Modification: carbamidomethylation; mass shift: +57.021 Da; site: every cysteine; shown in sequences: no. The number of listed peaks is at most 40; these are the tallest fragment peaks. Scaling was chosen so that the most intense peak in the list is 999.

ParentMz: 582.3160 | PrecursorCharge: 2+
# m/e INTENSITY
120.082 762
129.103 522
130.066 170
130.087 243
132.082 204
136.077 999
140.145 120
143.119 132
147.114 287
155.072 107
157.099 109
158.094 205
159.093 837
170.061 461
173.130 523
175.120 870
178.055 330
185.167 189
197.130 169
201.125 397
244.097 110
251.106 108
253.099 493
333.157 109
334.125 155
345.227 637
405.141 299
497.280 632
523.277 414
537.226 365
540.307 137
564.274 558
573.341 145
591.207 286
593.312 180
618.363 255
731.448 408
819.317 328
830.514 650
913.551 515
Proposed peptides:
- WM(+15.99)VIQTLTR (almost certain, 99%)
Formula: C52H86N14O14S
Intensity explained: 27%
Backbone bonds with an ion: 4 of 8
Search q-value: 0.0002
Order taken from the database: W1-M2, Q5-T8
Marked peaks: y1-NH3 at 158.094; imm. W at 159.093; y1 at 175.120; b2 at 334.125; y5 at 618.363; y6 at 731.448; y7 at 830.514; y8-CH4SO at 913.551

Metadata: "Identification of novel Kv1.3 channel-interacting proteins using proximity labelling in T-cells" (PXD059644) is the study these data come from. Material from Homo sapiens was analysed. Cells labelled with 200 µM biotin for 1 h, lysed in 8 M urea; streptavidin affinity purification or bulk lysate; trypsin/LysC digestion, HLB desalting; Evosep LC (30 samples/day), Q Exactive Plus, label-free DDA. The sample: strain: Jurkat clone E6-1; material: cells; medium: RPMI-1640 with 10% FBS. Proteins were subjected to digestion with trypsin. Fragment peaks have been charge-reduced to 1+ wherever their charge could be determined.